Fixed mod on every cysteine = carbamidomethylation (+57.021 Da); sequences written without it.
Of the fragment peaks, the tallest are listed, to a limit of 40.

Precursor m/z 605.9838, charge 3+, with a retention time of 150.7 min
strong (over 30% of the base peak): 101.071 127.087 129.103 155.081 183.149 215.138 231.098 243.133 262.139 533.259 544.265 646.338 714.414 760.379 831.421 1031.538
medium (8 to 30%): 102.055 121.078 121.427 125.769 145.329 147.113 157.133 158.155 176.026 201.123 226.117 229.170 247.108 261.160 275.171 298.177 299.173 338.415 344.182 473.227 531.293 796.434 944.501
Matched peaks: [(147.113, "y1 +K"), (275.171, "y2 +Q"), (533.259, "y4 +EE"), (646.338, "y5 +L"), (760.379, "y6 +N"), (831.421, "y7 +A"), (944.501, "y8 +L"), (1031.538, "y9 +S"), (243.133, "b2 +IE"), (344.182, "b3 +T"), (473.227, "b4 +E"), (129.103, "y1-H2O"), (215.138, "a2"), (299.173, "internal-LAN"), (101.071, "imm Q"), (102.055, "imm E")]
Candidate peptides:
1. IETELAQSLANLEEQK (99%)
Modifications: none
Calculated monoisotopic mass: 1814.9262 Da
Error: +1.9 ppm
Intensity explained: 45%
Bonds covered: 11 of 15
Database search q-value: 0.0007
From protein: ATP synthase subunit b', chloroplastic (LOC112283476, A0A2K1KGT6)
Residues: 278-293

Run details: Sample: Physcomitrium patens. Sample details: material: protonema; treatment: high light; time: 1 h; mixed genotypes: wild type background (plastid roGFP2 sensor line) and gr1 knockout. For digestion, trypsin was used. MS instrument: Q Exactive | fragmentation: HCD.